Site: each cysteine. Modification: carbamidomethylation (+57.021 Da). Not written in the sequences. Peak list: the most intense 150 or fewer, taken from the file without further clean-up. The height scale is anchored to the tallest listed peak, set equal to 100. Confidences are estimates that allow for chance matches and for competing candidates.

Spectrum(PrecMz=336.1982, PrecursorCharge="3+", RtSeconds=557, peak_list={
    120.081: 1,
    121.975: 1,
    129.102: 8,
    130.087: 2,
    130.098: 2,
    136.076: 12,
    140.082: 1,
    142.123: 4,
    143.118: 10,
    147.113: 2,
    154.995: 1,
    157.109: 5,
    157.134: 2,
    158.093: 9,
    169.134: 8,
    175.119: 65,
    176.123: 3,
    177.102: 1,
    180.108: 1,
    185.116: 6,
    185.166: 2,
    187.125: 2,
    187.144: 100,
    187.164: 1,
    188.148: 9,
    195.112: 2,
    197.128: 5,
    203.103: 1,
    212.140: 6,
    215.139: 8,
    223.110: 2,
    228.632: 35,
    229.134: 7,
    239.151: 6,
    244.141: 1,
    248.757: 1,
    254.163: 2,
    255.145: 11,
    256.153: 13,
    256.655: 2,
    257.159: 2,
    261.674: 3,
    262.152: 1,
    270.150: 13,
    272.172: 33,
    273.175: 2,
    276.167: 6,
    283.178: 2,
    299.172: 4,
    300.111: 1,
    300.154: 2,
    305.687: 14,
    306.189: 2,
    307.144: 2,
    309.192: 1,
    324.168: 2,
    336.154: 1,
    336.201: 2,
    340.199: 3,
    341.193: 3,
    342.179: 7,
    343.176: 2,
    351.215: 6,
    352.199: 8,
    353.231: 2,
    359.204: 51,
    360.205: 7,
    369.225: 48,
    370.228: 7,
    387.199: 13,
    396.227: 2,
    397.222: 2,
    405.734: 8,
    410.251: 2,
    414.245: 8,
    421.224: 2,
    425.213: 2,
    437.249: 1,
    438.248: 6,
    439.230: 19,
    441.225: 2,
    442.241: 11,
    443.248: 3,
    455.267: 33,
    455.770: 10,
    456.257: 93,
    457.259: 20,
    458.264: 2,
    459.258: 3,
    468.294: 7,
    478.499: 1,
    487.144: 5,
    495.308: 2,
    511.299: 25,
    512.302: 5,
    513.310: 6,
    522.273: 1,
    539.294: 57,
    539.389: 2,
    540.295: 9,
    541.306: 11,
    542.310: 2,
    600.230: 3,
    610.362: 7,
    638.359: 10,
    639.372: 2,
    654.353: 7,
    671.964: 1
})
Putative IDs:
* PVRGEVPPR | 99%
Mods: none | Chemical formula: C44H75N15O12 | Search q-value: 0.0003 | Source protein: Hemopexin (HPX, P02790) | Species: Homo sapiens | Measured neutral mass: 1005.573 Da | Peptide ends: one end was not made by the enzyme | Stretches of unproven order: none
Ion assignments: 157.109 -> y1-H2O, 158.093 -> y1-NH3, 169.134 -> a2, 175.119 -> y1, 176.123 -> y1 iso1, 185.116 -> y3^2, 195.112 -> internal PP, 197.128 -> b2, 254.163 -> y2-H2O, 255.145 -> y2-NH3, 270.150 -> b5^2, 272.172 -> y2, 273.175 -> y2 iso1, 299.172 -> y5^2, 336.201 -> precursor^3, 351.215 -> y3-H2O, 352.199 -> y3-NH3, 353.231 -> b3, 359.204 -> b7-H2O^2, 369.225 -> y3, 370.228 -> y3 iso1, 397.222 -> y7-NH3^2, 405.734 -> y7^2, 410.251 -> b4, 442.241 -> internal VRGE, 443.248 -> internal VRGE iso1, 455.267 -> y8^2, 455.770 -> y8^2 iso1, 468.294 -> y4, 511.299 -> a5, 512.302 -> a5 iso1, 522.273 -> b5-NH3, 539.294 -> b5, 540.295 -> b5 iso1, 638.359 -> b6, 654.353 -> y6

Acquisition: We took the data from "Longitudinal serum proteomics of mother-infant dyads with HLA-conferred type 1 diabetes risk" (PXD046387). The sample material stems from Homo sapiens. The sample: material: serum; clinical group: HLA-conferred type 1 diabetes risk. Peptides were produced with trypsin as the protease. Peptides were fragmented with HCD and the spectra were recorded on Q Exactive HF.